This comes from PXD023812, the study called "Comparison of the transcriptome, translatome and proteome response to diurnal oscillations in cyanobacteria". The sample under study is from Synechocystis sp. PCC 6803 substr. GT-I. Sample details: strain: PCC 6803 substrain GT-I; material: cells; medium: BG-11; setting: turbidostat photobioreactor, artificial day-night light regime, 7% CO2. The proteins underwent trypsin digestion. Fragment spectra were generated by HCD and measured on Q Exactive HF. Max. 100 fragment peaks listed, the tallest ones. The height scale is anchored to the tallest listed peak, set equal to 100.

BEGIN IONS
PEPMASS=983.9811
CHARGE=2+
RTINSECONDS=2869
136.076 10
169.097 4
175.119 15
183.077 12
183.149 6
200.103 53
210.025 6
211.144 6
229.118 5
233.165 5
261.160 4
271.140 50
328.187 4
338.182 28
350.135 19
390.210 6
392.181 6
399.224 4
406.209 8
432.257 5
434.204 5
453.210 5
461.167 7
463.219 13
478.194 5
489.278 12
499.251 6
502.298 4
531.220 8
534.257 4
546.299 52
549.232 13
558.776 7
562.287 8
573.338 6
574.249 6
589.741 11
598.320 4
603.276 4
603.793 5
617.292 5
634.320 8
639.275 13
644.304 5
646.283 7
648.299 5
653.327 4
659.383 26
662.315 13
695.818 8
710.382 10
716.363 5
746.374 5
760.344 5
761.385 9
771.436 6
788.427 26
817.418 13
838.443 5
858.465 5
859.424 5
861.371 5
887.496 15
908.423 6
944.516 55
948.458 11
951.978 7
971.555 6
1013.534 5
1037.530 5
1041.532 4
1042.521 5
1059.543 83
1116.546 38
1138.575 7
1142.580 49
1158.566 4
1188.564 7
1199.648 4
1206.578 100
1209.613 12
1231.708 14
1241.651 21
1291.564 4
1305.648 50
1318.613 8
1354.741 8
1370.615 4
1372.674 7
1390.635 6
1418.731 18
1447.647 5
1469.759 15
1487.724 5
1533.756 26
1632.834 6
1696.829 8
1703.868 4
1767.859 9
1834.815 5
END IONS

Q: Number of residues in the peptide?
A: A total of 19 residues.

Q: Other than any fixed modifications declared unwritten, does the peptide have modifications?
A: Yes. Present: oxidation on M8 and deamidation on N9.

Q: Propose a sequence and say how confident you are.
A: AQAYDLVM[Oxidation]N[Deamidated]GVEIGGGSLR - almost certain

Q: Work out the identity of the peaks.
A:
136.076  imm Y
175.119  y(1)
183.077  b(2)-NH3
200.103  b(2)
229.118  int(DL)
271.140  b(3)
328.187  int(DLV)
350.135  int(AYD)
392.181  int(YDL)
399.224  int(GVEI)
406.209  a(4)
432.257  y(4)
434.204  b(4)
463.219  int(AYDL)
478.194  int(QAYD)
489.278  y(5)
531.220  b(5)-H2O
546.299  y(6)
549.232  b(5)
603.793  y(12)++
634.320  a(6)
644.304  b(6)-H2O
653.327  y(13)++
659.383  y(7)
662.315  b(6)
761.385  b(7)
788.427  y(8)
887.496  y(9)
908.423  b(8)
944.516  y(10)
948.458  y(18)++
951.978  prec-CH4SO++
1041.532  y(11)-H2O
1042.521  y(11)-NH3
1059.543  y(11)
1142.580  y(12)-CH4SO
1188.564  y(12)-H2O
1206.578  y(12)
1241.651  y(13)-CH4SO
1305.648  y(13)
1354.741  y(14)-CH4SO
1418.731  y(14)
1469.759  y(15)-CH4SO
1533.756  y(15)
1632.834  y(16)-CH4SO
1696.829  y(16)
1703.868  y(17)-CH4SO
1767.859  y(17)

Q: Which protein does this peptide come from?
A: Aspartate--tRNA(Asp/Asn) ligase (aspS, P73851), residues 477 to 495.

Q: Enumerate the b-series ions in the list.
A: b2, b3, b4, b5, b6, b7 and b8.

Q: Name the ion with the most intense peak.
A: m/z 1206.578 corresponds to y(12), i.e. the last 12 residues (MNGVEIGGGSLR), charge 1+.

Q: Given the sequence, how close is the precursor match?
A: The mass error is +0.5 ppm, as the calculated m/z is 983.9806.